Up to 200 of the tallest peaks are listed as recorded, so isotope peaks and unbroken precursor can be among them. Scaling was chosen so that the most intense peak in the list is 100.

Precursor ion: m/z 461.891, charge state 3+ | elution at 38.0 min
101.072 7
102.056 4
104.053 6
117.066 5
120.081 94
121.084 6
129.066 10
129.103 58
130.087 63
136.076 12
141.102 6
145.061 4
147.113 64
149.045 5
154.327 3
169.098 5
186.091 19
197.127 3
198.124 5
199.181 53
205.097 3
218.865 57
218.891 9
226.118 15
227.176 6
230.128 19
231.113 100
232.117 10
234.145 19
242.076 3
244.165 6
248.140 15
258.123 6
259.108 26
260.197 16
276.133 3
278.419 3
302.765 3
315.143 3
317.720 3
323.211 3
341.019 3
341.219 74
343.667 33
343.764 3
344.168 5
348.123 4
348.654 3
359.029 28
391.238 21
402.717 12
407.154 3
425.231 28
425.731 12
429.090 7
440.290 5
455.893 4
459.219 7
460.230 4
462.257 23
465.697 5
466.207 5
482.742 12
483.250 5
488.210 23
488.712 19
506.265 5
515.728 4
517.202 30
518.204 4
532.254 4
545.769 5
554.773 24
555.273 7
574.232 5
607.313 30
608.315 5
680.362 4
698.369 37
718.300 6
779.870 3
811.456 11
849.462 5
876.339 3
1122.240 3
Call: QFGSDGK(+57.02)TDMLK (fair, 75%) or something unlisted (speculative, 25%)
Peak labels:
147.113: y1
260.197: y2
391.238: y3
506.265: y4
607.313: y5
849.462: y7
425.231: y7 2+
482.742: y8 2+
554.773: y10 2+
276.133: b2
129.103: y1-H2O
130.087: y1-NH3
545.769: y10-H2O 2+
258.123: b2-H2O
259.108: b2-NH3
315.143: b3-H2O
517.202: b5-H2O
574.232: b6-H2O
488.210: b9-H2O 2+
101.072: a1
248.140: a2
455.893: parent-H2O 3+
117.066: GS-CO internal
145.061: GS internal
205.097: FG internal
348.123: TDM internal
407.154: FGSD internal
459.219: DGK(+57.02)T internal
104.053: immonium M
120.081: immonium F
121.084: immonium F M+1
425.731: y7 2+ M+1
488.712: b9-H2O 2+ M+1
518.204: b5-H2O M+1
555.273: y10 2+ M+1
608.315: y5 M+1

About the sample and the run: The sample is from Drosophila melanogaster. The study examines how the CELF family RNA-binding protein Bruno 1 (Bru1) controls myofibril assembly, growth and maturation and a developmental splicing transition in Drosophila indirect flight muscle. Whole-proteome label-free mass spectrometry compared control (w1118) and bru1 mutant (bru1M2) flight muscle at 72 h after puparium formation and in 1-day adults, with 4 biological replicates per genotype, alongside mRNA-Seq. Experimental condition: material: flight muscle. The proteins were cleaved with trypsin. Acquired on Q Exactive HF with HCD.